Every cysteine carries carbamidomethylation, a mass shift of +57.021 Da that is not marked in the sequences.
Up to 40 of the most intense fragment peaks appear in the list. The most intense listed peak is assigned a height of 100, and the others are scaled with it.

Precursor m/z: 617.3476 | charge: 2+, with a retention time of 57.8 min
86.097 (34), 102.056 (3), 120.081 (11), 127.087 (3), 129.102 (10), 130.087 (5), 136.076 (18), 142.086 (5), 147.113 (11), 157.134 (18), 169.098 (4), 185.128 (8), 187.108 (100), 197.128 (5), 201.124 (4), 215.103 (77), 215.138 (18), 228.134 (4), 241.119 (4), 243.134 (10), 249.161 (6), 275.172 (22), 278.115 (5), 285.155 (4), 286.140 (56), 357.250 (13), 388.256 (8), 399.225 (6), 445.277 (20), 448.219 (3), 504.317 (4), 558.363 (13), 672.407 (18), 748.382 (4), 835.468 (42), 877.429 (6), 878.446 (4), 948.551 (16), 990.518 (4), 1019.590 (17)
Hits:
#1 DVALYNLGIGAK: almost certain
Modified residues: none
Elemental formula: C56H92N14O17
Error: +3.4 ppm
Bonds covered: 9 of 11
Protein: Peroxisomal hydratase-dehydrogenase-epimerase (BJF96_g2464, A0A2J8FHK8)
Annotated peaks:
86.097 34 Imm-L/I
102.056 3 n/a
120.081 11 n/a
127.087 3 n/a
129.102 10 y1-H2O
130.087 5 y1-NH3
136.076 18 Imm-Y
142.086 5 n/a
147.113 11 y1
157.134 18 int. AL-CO
169.098 4 n/a
185.128 8 int. AL
187.108 100 a2
197.128 5 n/a
201.124 4 y2-NH3
215.103 77 b2
215.138 18 n/a
228.134 4 int. NL
241.119 4 n/a
243.134 10 n/a
249.161 6 n/a
275.172 22 y3
278.115 5 int. YN
285.155 4 int. NLG
286.140 56 b3
357.250 13 n/a
388.256 8 y4
399.225 6 b4
445.277 20 y5
448.219 3 int. YNLG
504.317 4 n/a
558.363 13 y6
672.407 18 y7
748.382 4 n/a
835.468 42 y8
877.429 6 n/a
878.446 4 n/a
948.551 16 y9
990.518 4 n/a
1019.590 17 y10

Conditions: The sample originates from Verticillium dahliae JR2. The study tests whether the clock proteins Frq and Frh of the plant pathogenic fungus Verticillium dahliae form a complex, and whether this depends on arginine 806 of Frh. GFP pull-downs from strains expressing Frh-GFP or Frh(R806H)-GFP were compared with a wild-type control carrying free GFP, in three biological replicates. Sample conditions: strain: JR2; material: mycelium; medium: simulated xylem medium (liquid); time: 2 days. Peptides were generated by digestion with trypsin. Note that the data were acquired on Q Exactive HF with HCD fragmentation.